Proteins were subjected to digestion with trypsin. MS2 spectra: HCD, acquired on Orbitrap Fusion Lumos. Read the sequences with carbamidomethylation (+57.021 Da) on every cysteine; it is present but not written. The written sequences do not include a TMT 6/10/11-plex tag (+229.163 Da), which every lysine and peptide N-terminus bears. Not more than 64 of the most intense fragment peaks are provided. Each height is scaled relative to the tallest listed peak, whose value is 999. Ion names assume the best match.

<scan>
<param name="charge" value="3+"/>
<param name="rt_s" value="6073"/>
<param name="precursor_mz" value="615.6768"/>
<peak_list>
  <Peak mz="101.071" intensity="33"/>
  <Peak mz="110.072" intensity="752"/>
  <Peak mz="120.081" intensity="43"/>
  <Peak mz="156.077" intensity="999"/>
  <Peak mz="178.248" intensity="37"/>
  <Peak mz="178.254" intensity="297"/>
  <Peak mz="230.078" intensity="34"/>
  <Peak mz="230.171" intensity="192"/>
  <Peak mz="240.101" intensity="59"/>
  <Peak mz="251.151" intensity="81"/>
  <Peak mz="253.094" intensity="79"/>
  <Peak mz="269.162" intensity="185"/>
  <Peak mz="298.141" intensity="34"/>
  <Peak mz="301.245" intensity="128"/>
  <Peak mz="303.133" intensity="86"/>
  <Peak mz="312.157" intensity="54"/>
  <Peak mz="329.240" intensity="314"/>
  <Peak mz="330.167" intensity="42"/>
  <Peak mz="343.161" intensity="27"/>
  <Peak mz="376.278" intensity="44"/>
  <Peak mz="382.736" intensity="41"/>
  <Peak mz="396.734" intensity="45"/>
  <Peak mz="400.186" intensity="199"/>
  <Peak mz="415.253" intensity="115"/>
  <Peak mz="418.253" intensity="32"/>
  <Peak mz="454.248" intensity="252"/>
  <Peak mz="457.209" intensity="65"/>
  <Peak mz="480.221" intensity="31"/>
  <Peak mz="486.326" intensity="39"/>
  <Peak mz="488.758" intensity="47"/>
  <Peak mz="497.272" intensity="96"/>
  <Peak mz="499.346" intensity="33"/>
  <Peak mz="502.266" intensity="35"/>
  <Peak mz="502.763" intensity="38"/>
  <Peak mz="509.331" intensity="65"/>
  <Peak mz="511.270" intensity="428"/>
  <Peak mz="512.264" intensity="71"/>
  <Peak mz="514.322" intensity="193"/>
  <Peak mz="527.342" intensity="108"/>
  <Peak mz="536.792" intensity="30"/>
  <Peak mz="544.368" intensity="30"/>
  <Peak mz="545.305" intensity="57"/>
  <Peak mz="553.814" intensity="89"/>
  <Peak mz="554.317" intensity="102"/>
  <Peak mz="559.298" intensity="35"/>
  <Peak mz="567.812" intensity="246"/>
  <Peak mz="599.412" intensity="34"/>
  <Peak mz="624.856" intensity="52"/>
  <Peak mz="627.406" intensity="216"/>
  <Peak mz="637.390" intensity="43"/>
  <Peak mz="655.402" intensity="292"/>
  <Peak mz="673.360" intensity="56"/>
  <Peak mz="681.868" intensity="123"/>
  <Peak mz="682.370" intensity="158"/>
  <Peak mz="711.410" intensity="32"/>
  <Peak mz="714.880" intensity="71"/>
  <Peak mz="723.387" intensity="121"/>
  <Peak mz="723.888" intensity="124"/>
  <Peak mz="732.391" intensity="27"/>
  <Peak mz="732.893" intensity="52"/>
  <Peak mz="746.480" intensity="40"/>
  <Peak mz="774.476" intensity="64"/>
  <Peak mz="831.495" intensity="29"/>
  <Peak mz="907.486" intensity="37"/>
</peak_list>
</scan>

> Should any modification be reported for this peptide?
No.

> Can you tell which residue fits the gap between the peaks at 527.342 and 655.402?
Gap 128.060: glutamine (Q), residue mass 128.059.

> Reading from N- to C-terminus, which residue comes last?
The residue is histidine (H).

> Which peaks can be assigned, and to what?
101.07 is imm. Q, 110.07 is imm. H, 156.08 is y_1, 230.08 is internal DN, 230.17 is cleaved tag, 251.15 is y_2-H2O, 253.09 is internal HD, 269.16 is y_2, 301.25 is a_1, 312.16 is internal LDT-H2O, 329.24 is b_1, 330.17 is internal LDT, 343.16 is internal DNL, 396.73 is b_5++, 454.25 is b_6++, 480.22 is internal HDNL, 499.35 is a_3, 502.27 is b_7-H2O++, 502.76 is b_7-H2O++ 13C, 509.33 is b_3-H2O, 511.27 is b_7++, 527.34 is b_3, 559.30 is b_8-NH3++, 567.81 is b_8++, 627.41 is a_4, 637.39 is b_4-H2O, 655.40 is b_4, 673.36 is b_10-NH3++, 681.87 is b_10++, 682.37 is b_10++ 13C, 711.41 is y_6, 723.39 is b_11-H2O++, 723.89 is b_11-H2O++ 13C, 732.39 is b_11++, 907.49 is b_6

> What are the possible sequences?
VPTQHDNLLDTLLH 99%

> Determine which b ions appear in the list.
b1, b3, b4, b5, b6, b7, b8, b10 and b11.

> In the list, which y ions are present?
y1, y2 and y6.

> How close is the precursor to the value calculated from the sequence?
The error is +4.9 ppm relative to the theoretical m/z of 615.6738.

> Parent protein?
Hydantoinase/oxoprolinase (Dhaf_2734, B8FWE8), residues 30 to 43.